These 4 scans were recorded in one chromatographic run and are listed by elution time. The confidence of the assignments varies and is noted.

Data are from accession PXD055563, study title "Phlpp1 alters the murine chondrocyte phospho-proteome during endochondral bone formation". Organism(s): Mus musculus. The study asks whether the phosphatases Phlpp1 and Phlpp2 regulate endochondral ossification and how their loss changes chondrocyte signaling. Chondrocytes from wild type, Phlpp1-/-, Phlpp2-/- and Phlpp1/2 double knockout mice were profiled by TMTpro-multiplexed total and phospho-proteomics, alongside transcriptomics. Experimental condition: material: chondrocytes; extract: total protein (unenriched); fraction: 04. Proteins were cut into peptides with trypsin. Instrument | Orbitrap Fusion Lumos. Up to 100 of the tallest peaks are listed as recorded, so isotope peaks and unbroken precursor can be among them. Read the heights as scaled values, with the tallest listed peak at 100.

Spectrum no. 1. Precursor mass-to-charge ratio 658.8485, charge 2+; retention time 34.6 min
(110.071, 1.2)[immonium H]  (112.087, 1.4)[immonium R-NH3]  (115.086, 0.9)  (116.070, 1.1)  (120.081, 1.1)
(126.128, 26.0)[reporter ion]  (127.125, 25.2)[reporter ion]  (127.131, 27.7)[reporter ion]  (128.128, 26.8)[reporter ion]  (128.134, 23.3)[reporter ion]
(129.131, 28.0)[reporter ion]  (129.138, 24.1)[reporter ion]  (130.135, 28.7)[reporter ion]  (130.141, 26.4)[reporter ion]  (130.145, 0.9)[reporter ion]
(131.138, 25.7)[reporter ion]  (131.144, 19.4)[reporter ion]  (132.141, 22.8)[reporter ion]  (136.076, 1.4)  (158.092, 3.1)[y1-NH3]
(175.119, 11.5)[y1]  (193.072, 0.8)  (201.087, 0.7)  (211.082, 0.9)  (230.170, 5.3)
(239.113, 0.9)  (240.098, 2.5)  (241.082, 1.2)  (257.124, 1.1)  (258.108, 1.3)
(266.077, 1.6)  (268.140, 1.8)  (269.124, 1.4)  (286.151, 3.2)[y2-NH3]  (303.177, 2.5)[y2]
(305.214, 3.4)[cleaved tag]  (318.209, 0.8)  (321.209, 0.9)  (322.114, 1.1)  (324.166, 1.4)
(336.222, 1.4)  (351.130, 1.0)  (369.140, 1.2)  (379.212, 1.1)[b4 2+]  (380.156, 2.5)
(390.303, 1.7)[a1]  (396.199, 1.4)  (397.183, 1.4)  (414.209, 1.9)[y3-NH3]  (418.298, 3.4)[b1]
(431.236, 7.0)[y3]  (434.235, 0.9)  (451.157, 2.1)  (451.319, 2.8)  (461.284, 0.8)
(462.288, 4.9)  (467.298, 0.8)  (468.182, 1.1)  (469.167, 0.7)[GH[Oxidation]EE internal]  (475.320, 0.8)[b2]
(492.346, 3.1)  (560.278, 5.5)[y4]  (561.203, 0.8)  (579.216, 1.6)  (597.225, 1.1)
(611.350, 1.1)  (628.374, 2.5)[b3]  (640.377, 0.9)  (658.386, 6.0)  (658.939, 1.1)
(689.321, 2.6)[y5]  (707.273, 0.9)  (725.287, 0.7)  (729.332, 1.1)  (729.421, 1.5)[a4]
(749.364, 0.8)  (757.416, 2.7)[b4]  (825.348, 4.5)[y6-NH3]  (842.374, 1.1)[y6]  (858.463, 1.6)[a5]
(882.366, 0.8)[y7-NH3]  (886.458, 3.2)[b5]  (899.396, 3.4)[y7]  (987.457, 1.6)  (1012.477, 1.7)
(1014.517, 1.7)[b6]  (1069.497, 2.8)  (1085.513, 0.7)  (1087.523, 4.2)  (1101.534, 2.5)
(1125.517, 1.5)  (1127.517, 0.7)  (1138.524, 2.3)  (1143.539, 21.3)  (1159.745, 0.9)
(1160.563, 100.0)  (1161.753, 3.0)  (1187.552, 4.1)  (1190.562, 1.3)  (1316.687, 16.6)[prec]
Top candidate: [TMTpro]-LGH[Oxidation]EEQQR, fairly confident
Share of listed intensity explained: 64% | Bonds covered: 7 of 7

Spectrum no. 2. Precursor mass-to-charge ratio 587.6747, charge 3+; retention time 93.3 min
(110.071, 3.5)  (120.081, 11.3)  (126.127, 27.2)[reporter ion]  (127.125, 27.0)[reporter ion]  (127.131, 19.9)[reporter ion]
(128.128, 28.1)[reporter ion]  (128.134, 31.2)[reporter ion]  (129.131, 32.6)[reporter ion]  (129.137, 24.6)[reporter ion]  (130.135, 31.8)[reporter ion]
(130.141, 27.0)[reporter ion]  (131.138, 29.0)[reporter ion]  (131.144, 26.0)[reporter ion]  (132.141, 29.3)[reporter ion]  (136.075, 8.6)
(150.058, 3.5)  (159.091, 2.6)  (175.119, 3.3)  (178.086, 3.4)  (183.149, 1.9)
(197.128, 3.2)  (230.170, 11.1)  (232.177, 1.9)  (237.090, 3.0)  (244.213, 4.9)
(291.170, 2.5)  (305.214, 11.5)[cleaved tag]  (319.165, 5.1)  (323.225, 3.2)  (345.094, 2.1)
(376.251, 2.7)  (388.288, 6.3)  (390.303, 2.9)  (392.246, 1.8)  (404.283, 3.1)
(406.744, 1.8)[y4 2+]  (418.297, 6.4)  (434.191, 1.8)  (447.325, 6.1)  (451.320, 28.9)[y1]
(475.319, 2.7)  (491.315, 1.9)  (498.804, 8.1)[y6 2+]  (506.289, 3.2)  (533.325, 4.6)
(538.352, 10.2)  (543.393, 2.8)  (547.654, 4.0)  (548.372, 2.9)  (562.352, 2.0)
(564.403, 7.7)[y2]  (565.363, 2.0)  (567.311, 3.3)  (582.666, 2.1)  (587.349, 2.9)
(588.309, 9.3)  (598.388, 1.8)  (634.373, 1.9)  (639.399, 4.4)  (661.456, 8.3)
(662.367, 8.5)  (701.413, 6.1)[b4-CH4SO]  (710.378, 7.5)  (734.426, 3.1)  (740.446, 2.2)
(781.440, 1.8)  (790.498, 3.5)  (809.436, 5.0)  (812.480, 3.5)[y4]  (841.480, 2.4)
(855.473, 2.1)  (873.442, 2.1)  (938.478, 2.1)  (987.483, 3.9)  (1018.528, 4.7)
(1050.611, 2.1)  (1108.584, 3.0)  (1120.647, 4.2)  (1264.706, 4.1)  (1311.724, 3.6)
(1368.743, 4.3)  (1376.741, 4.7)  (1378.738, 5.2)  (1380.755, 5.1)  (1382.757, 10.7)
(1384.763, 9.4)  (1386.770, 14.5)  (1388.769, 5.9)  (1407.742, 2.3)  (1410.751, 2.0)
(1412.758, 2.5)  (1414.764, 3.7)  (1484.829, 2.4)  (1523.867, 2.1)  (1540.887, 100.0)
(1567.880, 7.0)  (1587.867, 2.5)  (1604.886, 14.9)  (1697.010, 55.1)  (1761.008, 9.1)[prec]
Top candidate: [TMTpro]-M[Oxidation]IAEAIPELK[TMTpro] plus a sodium ion in place of a proton (+21.982 Da), site not determined, doubtful

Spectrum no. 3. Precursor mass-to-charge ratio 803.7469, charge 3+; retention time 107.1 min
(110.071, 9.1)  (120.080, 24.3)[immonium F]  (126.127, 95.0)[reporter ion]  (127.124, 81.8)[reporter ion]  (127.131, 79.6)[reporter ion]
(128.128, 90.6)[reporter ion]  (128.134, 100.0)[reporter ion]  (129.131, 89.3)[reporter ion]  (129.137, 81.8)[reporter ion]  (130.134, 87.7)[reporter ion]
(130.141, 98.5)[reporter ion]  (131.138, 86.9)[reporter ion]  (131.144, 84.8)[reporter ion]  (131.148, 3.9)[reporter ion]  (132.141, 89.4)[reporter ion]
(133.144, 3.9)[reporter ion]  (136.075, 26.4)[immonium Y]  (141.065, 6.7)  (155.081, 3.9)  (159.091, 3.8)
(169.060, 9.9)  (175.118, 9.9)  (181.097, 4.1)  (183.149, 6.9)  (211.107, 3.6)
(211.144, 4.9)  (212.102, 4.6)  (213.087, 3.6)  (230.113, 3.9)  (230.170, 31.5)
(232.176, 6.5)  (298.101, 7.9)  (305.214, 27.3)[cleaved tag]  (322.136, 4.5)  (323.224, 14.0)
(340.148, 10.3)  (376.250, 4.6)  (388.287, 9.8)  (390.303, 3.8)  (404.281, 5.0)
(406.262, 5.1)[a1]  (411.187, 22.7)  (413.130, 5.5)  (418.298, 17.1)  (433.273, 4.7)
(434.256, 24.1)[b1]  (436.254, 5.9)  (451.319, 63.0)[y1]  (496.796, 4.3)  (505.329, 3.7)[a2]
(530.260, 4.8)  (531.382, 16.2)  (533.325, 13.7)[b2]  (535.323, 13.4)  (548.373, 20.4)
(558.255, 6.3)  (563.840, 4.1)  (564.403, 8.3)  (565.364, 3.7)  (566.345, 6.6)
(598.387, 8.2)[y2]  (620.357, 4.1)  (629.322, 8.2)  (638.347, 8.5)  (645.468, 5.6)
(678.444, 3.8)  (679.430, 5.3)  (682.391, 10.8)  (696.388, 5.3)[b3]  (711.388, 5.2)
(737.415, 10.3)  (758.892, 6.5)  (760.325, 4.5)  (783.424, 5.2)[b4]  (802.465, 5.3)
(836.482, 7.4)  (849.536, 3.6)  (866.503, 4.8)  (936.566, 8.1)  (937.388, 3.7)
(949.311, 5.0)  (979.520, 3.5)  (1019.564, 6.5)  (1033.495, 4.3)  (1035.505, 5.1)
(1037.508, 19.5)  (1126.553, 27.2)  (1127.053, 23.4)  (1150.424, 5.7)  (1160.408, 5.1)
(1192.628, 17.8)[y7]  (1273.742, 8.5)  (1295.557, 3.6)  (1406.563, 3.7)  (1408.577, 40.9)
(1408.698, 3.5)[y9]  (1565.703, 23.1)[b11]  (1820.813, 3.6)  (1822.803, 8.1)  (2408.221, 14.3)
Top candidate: [TMTpro]-EVYSFASEPNDVFFK[TMTpro] and a sodium ion in place of a proton (+21.982 Da), position not fixed by the fragments, fairly confident

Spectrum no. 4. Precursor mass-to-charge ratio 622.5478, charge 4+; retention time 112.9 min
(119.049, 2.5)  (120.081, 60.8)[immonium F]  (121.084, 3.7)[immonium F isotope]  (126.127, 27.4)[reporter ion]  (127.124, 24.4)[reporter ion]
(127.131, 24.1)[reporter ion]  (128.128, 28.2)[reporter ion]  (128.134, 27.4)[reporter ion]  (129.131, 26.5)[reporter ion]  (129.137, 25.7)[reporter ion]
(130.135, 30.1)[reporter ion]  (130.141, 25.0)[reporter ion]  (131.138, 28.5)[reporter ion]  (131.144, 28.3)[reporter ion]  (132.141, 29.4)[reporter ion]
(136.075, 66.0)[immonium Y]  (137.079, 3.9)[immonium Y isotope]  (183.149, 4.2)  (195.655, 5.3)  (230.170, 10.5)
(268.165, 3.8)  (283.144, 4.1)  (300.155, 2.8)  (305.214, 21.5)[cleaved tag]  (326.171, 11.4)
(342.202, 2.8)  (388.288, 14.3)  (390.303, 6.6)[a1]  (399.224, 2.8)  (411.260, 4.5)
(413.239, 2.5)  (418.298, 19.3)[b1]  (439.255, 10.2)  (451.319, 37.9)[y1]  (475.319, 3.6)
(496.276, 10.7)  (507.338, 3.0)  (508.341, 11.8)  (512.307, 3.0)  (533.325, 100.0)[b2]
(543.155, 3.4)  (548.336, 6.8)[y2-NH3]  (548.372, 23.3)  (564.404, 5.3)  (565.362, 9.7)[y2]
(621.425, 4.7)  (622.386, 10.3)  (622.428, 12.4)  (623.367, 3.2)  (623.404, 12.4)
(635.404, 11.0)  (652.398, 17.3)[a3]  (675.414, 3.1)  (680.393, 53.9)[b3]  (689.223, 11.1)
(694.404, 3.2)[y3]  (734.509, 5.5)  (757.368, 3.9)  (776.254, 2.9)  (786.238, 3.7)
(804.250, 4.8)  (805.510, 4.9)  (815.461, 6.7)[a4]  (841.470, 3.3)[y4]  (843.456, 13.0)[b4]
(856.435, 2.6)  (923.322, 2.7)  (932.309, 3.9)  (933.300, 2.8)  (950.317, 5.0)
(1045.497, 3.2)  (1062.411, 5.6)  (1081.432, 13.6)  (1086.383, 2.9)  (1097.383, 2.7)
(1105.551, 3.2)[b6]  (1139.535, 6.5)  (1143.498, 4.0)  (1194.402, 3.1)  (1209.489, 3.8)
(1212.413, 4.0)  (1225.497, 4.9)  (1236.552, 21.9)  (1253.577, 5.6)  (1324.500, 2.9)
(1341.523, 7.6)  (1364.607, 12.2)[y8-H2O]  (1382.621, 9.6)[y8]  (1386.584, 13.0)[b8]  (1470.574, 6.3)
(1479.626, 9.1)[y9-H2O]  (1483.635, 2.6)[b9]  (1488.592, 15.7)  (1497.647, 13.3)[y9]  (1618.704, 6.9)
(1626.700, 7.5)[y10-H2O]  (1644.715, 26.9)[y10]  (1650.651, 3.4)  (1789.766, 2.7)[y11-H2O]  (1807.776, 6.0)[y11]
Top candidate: [TMTpro]-IDFYFDENPYFENK[TMTpro] + a calcium ion in place of two protons (+37.947 Da) (site open), fairly confident